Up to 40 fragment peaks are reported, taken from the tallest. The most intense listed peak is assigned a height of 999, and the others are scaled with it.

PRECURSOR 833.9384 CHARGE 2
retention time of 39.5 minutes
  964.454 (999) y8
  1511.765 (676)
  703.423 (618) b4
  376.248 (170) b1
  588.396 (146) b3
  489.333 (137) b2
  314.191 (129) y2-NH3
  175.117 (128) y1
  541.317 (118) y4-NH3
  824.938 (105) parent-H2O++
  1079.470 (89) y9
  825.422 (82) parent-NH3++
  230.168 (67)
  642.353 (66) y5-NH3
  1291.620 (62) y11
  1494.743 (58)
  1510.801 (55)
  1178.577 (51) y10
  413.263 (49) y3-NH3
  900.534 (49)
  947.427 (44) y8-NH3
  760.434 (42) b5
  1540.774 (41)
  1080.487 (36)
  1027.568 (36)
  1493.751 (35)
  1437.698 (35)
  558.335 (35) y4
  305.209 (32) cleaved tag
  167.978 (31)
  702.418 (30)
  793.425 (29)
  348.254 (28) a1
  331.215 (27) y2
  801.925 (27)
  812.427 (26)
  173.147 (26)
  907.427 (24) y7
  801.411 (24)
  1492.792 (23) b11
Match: [TMTpro]-ALVDGPC[Trioxidation]TQVRR (0.85)
Mods: a TMTpro tag on the N-terminus and trioxidation on C7
Elemental formula: C62[13C]7H120N20[15N]2O23S
Mass error: -10.2 ppm
Share of listed intensity explained: 71%
Order not shown by the fragments: P6-T8, Q9-V10

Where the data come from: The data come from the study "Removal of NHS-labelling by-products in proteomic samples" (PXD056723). Species listed for the study: Homo sapiens and Bos taurus. Digestion protease: trypsin. Measured on Orbitrap Ascend (HCD).